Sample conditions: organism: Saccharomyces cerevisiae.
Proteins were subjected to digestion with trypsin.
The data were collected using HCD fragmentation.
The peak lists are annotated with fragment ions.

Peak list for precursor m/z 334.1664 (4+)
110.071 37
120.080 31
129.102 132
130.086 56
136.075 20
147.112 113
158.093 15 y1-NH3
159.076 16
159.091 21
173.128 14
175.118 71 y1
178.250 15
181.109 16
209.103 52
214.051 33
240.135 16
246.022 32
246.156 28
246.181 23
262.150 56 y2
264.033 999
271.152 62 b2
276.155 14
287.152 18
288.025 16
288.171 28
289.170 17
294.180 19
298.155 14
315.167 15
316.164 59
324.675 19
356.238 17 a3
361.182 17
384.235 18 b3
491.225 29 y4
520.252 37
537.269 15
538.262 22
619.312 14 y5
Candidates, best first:
#1 RNLSDEKNDSR (probable, 90%)
Modifications: none; Elemental formula: C51H88N20O22; Error: -1.3 ppm; Matched intensity: 13%; Bonds covered: 6 of 10; Neutral mass: 1332.636 Da; Residues whose order the peaks leave open: R1-N2, S4-E6, N8-D9